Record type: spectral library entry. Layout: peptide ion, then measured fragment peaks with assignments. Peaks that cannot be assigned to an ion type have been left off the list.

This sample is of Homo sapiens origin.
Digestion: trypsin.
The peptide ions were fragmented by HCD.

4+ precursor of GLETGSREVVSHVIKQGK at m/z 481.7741
110.072		180 [immonium H]
129.103		148 [y1-18]
143.119		768 [a2]
171.114		194 [b2]
204.136		69 [y2]
314.184		47 [y3-18]
315.166		58 [y3-17]
332.194		77 [y3]
405.256		105 [y7(2+)]
448.773		69 [y8(2+)]
460.290		86 [y4]
508.630		138 [y14(3+)]
585.327		716 [y16(3+)]
585.661		999 [y16(3+)+i]
672.444		172 [y6]
Confidence: very high

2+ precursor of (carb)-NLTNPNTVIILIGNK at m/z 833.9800
129.103		90 [y1-18]
158.056		576 [b1]
243.145		110 [a2]
271.140		420 [b2]
318.176		259 [y3]
354.176		327 [b3-18]
372.187		103 [b3]
412.219		50 [PNTV internal]
431.259		209 [y4]
468.220		97 [b4-18]
525.300		106 [PNTVI internal]
544.347		242 [y5]
591.364		107 [y11(2+)]
638.390		146 [PNTVII internal]
657.429		215 [y6]
690.403		45 [y13-17(2+)]
770.518		218 [y7]
869.585		98 [y8]
970.630		115 [y9]
1084.681		77 [y10]
1181.725		999 [y11]
1219.682		48 [b11-17]
1295.771		260 [y12]
1396.810		113 [y13]
Confidence: very high

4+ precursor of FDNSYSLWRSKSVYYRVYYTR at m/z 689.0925
120.081		999 [immonium F]
136.076		126 [immonium Y]
175.119		176 [y1]
202.083		43 [NS internal]
235.108		230 [a2]
263.103		226 [b2]
602.291		66 [y4]
643.004		43 [y14(3+)]
643.339		65 [y14(3+)+i]
685.349		86 [y10(2+)]
685.850		87 [y10(2+)+i]
701.362		96 [y5]
709.711		199 [y16(3+)]
764.067		123 [y17(3+)]
764.400		257 [y17(3+)+i]
831.091		308 [y19(3+)]
831.425		609 [y19(3+)+i]
869.432		196 [y20(3+)]
955.494		49 [y14-17(2+)]
1003.508		53 [y7-17]
1055.550		58 [y16-17(2+)]
1166.562		49 [y8-17]
Confidence: very high